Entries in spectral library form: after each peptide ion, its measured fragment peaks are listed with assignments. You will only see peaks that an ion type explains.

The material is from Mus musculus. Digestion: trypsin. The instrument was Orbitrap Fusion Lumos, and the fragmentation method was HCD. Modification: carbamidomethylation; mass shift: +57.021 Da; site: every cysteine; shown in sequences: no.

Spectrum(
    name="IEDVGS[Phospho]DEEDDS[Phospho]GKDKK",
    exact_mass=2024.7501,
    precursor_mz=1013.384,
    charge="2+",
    msms=[(187.11, 16, "int. DV-CO"), (215.10, 7, "int. DV"), (215.14, 32, "a2"), (243.13, 37, "b2"), (245.08, 11, "int. ED"), (257.20, 5, "y2-H2O"), (275.21, 28, "y2"), (340.15, 6, "b3-H2O"), (358.16, 100, "b3"), (390.24, 10, "y3"), (401.17, 5, "int. EDVG"), (575.35, 16, "y5"), (644.38, 10, "y6-H3PO4"), (759.40, 27, "y7-H3PO4"), (843.32, 6, "y15-H3PO4^2+"), (874.42, 17, "y8-H3PO4"), (964.39, 14, "p-H3PO4^2+"), (1003.47, 13, "y9-H3PO4"), (1132.51, 17, "y10-H3PO4"), (1247.54, 7, "y11-H3PO4"), (1471.55, 12, "y13-H3PO4")]
)
Confidence: 99%

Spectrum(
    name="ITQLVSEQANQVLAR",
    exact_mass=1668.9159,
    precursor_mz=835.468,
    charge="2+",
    msms=[(175.12, 32, "y1"), (197.13, 23, "b2-H2O"), (214.15, 14, "int. QL-CO"), (215.14, 8, "b2"), (230.11, 14, "int. TQ"), (242.15, 9, "int. QL"), (246.15, 8, "y2"), (258.11, 8, "int. EQ"), (325.19, 28, "b3-H2O"), (343.20, 27, "b3"), (359.24, 8, "y3"), (442.27, 10, "int. TQLV"), (456.28, 11, "b4"), (700.41, 9, "y6"), (771.44, 24, "b7"), (899.50, 26, "b8"), (1028.53, 21, "y9"), (1098.55, 7, "y10-NH3"), (1115.57, 100, "y10"), (1214.63, 54, "y11"), (1327.71, 18, "y12")]
)
Confidence: 99%

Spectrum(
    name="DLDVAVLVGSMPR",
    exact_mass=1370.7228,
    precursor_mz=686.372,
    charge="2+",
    msms=[(143.12, 2, "int. VA-CO"), (171.11, 5, "int. VA"), (175.12, 7, "y1"), (185.16, 2, "int. VL-CO"), (187.11, 9, "int. DV-CO"), (201.12, 41, "a2"), (213.16, 2, "int. VL"), (215.10, 6, "int. DV"), (229.12, 31, "b2"), (255.15, 14, "y2-NH3"), (270.18, 3, "int. VAV"), (272.17, 21, "y2"), (284.20, 2, "int. AVL"), (286.14, 13, "int. DVA"), (326.14, 3, "b3-H2O"), (328.19, 5, "int. LDV"), (344.15, 80, "b3"), (383.27, 3, "int. VAVL"), (385.21, 7, "int. DVAV"), (399.22, 6, "int. LDVA"), (403.21, 8, "y3"), (415.22, 7, "a4"), (443.21, 22, "b4"), (486.26, 4, "a5"), (490.25, 17, "y4"), (496.24, 4, "b5-H2O"), (514.25, 37, "b5"), (547.27, 77, "y5"), (585.32, 3, "a6"), (595.31, 3, "b6-H2O"), (613.32, 25, "b6"), (628.33, 2, "y6-H2O"), (646.34, 65, "y6"), (726.40, 11, "b7"), (741.40, 2, "y7-H2O"), (759.42, 90, "y7"), (825.47, 2, "b8"), (858.49, 70, "y8"), (929.52, 100, "y9"), (1028.59, 18, "y10"), (1143.62, 20, "y11")]
)
Confidence: 99%